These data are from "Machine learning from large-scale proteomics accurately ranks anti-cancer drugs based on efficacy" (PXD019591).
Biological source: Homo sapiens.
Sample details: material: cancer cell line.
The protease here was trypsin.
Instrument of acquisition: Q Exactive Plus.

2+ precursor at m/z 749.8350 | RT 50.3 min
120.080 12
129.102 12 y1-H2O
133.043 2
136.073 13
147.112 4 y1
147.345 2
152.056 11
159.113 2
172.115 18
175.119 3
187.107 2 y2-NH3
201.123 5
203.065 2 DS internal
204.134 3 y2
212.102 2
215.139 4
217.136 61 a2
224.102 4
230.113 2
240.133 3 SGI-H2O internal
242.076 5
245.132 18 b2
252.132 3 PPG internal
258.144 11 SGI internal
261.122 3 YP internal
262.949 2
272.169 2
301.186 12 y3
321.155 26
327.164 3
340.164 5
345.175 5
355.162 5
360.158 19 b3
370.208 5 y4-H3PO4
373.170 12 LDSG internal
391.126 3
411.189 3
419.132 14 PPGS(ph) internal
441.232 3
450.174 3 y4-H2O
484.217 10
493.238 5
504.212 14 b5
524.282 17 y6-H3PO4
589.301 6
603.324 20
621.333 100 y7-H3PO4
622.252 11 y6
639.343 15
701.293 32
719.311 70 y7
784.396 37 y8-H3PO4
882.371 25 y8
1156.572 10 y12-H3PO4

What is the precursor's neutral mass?
Multiplying (m/z − 1.00728) by 2 gives a neutral mass of 1497.655 Da.

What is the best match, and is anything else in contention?
MLDSGIYPPGS(ph)PGK
Confidence: secure

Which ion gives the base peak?
The peak at m/z 621.333 is assigned to y7-H3PO4, which represents the last 7 residues (PPGSPGK), charge 1+ after loss of phosphoric acid.

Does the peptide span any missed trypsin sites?
None present.

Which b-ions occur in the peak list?
b2, b3 and b5.